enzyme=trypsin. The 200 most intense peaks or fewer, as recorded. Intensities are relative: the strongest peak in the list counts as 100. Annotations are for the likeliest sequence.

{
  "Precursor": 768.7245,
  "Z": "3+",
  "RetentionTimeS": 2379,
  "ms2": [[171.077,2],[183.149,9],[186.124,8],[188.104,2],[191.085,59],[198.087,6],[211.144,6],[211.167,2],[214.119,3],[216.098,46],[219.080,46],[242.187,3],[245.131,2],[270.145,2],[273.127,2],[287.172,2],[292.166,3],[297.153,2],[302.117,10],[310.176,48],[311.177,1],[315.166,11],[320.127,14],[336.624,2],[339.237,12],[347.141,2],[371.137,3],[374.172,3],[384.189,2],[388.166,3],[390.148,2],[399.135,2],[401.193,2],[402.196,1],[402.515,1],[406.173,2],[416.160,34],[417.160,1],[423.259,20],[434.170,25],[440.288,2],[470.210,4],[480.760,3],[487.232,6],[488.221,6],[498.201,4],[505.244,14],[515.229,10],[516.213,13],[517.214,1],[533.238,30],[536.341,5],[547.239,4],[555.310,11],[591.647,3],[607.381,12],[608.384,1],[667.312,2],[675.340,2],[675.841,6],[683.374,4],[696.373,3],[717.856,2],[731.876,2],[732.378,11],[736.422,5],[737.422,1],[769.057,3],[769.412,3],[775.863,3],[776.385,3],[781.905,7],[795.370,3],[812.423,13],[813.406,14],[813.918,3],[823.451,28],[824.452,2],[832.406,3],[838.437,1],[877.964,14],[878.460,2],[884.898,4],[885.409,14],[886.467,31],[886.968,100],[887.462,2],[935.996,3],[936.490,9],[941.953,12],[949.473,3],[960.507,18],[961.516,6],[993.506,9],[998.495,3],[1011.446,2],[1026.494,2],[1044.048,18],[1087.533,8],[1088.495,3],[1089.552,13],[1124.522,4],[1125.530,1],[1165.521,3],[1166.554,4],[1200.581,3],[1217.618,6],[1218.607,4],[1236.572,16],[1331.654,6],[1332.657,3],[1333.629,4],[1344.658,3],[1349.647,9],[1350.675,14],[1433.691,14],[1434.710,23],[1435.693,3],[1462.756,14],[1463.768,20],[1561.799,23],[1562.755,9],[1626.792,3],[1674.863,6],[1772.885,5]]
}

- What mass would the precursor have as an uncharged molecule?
  Evaluating 3 × (m/z − 1.00728) gives 2303.152 Da.

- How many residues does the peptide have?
  It contains 20 residues.

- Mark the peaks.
  y_2 +YK: 310.176
y_3 +L: 423.259
y_4 +L: 536.341
y_5 +A: 607.381
y_6 +E: 736.422
y_7 +S: 823.451
y_8 +H: 960.507
y_8++: 480.760
y_9 +E: 1089.552
y_10 +Q: 1217.618
y_12 +TD: 1433.691
y_13 +K: 1561.799
y_14 +L: 1674.863
y_15++ +P: 886.467
y_16++ +V: 935.996
b_2 +SM: 219.080
b_3 +T: 320.127
b_4 +N: 434.170
b_5 +V: 533.238
b_10: 1087.533
b_12 +QE: 1344.658
b_16++: 884.898
y_2-H2O: 292.166
y_10-NH3: 1200.581
y_15-NH3++: 877.964
b_3-H2O: 302.117
b_4-H2O: 416.160
b_5-H2O: 515.229
b_5-NH3: 516.213
b_14-H2O++: 775.863
a_2: 191.085
a_4: 406.173
a_5: 505.244
int(PL-CO): 183.149
int(NV-CO): 186.124
int(TN-CO): 188.104
int(TN-H2O): 198.087
int(PL): 211.144
int(NV): 214.119
int(TN): 216.098
int(LK): 242.187
int(TNV-H2O): 297.153
int(TNV): 315.166
int(PLK): 339.237
int(PLKT): 440.288
int(PLKTD): 555.310
int(PLKTDQ): 683.374
y_2 13C: 311.177
b_4-H2O 13C: 417.160
b_5-NH3 13C: 517.214
y_5 13C: 608.384
y_6 13C: 737.422
y_7 13C: 824.452
y_15-NH3++ 13C: 878.460
y_8 13C: 961.516

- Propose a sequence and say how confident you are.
  SMTNVPLKTDQEHSEALLYK [99%]

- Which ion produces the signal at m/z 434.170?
  m/z 434.170 is labelled b_4, which refers to the first 4 residues (SMTN), charge 1+.

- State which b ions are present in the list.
  b2, b3, b4, b5, b10, b12 and b16.

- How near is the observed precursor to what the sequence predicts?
  Calculated m/z 768.7229 implies an error of +2.1 ppm.

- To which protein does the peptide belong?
  NMDA receptor-regulated protein 1 (SMACR_03026, A0A8S8ZTY5), residues 174 to 193.